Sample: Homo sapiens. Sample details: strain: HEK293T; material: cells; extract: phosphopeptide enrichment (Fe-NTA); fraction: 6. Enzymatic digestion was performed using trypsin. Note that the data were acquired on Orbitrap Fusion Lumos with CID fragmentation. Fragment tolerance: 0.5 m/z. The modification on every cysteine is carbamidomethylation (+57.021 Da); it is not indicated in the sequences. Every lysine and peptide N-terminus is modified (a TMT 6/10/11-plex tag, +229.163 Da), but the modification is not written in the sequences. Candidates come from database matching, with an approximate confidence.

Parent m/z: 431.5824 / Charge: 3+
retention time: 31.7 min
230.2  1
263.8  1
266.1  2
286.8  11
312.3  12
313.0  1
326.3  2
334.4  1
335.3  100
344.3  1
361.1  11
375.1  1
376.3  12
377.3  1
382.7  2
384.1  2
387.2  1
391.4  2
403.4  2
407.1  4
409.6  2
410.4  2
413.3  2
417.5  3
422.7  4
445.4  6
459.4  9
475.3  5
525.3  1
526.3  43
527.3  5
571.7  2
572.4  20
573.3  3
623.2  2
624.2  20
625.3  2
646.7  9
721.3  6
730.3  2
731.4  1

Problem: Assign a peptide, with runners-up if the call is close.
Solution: GGS(+79.97)LPPVK
Match confidence: 0.99

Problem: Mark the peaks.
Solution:
y(4)(2+)	335.3
b(4)-H3PO4	526.3
y(3)	572.4
b(4)	624.2
y(1)	376.3
b(5)-H3PO4(2+)	312.3
b(5)(2+)	361.1
y(3)(2+)	286.8
b(7)(2+)	459.4
b(5)	721.3
b(4)-H3PO4 isotope	527.3
y(3) isotope	573.3
b(4) isotope	625.3
b(6)(2+)	409.6
y(1) isotope	377.3

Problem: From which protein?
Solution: Metastasis-associated protein MTA1 (MTA1, Q13330), residues 637 to 644.

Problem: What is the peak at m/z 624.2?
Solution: The ion observed at m/z 624.2 is b(4). It represents the first 4 residues (GGSL), charge 1+.

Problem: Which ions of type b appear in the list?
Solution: b4, b5, b6 and b7.

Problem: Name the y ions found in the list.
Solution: y1, y3 and y4.